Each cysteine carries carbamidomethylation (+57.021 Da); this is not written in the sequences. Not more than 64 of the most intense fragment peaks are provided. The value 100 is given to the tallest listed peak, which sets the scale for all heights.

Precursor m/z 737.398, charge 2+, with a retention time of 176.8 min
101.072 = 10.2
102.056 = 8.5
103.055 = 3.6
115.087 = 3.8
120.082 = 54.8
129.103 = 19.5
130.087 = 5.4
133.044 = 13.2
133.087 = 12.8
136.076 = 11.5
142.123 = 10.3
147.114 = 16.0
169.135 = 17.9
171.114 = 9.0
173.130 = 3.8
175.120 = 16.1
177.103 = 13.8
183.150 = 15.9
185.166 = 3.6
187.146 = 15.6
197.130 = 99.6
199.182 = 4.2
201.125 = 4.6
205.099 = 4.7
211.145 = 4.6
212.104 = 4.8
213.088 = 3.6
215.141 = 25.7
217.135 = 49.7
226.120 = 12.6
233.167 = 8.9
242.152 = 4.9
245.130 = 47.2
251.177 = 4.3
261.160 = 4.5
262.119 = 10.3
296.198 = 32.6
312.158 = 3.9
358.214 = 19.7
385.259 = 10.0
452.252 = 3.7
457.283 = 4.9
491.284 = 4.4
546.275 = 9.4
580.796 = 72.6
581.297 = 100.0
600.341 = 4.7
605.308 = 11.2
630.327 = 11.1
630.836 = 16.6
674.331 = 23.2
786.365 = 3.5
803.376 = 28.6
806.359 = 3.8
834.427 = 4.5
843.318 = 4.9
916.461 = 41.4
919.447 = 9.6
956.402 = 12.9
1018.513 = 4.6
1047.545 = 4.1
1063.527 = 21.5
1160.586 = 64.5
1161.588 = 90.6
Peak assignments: 102.06 = imm E, 120.08 = imm F, 133.04 = imm C(cam), 173.13 = int(TV-CO), 175.12 = y1, 183.15 = int(PI-CO), 187.15 = a2, 197.13 = b2-H2O, 201.13 = int(TV), 211.15 = int(PI), 215.14 = b2, 217.14 = int(PF-CO), 233.17 = int(FL-CO), 245.13 = int(PF), 261.16 = int(FL), 296.20 = b3-H2O, 358.21 = int(PFL), 385.26 = y3, 457.28 = int(VPFL), 580.80 = y9^2, 581.30 = y9^2 M+1, 630.33 = y10^2, 674.33 = y5, 803.38 = y6, 916.46 = y7, 1063.53 = y8, 1160.59 = y9, 1161.59 = y9 M+1
Peptide: ITVPFLEQ(deam)CPIR - 0.99
PTMs: deamidation on Q8; Elemental formula: C67H108N16O19S; Theoretical neutral mass: 1472.7697 Da; Explained intensity: 76%; Bond coverage: 8 of 11; Protein match: Prolyl endopeptidase (PREP, P48147); Protein positions: 49-60; Protein's organism: Homo sapiens; Precursor neutral mass: 1472.781 Da

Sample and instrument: Sample species: Homo sapiens. Sample conditions: method: Q Exactive, LC-MS/MS. The protein sample was treated with trypsin for digestion. Fragmentation by HCD.